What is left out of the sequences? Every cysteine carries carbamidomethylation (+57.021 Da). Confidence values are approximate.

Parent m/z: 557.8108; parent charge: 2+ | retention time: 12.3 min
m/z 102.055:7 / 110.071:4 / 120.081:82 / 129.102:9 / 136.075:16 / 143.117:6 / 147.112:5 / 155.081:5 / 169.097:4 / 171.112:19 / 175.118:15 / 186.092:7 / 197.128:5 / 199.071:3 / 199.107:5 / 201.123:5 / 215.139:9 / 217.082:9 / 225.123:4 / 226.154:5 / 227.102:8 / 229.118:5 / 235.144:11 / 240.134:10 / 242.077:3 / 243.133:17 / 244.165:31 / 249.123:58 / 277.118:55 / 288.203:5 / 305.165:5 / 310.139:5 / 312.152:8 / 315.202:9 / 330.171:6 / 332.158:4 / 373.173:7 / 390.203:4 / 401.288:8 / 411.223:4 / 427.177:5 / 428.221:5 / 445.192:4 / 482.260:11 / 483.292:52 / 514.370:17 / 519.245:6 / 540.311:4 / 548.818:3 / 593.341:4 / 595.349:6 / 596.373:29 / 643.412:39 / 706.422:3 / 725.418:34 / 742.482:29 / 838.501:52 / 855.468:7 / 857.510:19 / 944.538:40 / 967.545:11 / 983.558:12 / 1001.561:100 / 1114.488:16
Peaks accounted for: 147.11 (y1 +K) | 244.17 (y2 +P) | 315.20 (y3 +A) | 483.29 (y5 +PA) | 596.37 (y6 +L) | 725.42 (y7 +E) | 838.50 (y8 +I) | 967.55 (y9 +E) | 277.12 (b2 +FE) | 390.20 (b3 +I) | 519.25 (b4 +E) | 129.10 (y1-H2O) | 226.15 (y2-H2O) | 249.12 (a2) | 169.10 (int PA) | 215.14 (int EI-CO) | 225.12 (int EI-H2O) | 240.13 (int PAA) | 243.13 (int EI) | 411.22 (int ELPA) | 102.06 (Imm-E) | 120.08 (Imm-F)
Possible sequences: {"FEIELPAAPK": 0.99}
Modifications: none | Elemental formula: C53H83N11O15 | Calculated mass: 1113.6070 Da | Mass error: +0.0 ppm | Explained intensity: 50% | Bonds covered: 8 of 9 | Precursor neutral mass: 1113.607 Da | Order not fixed by the main ion series: P6-A7

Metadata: Enzyme used for proteolysis: trypsin. MS used: Orbitrap Fusion Lumos.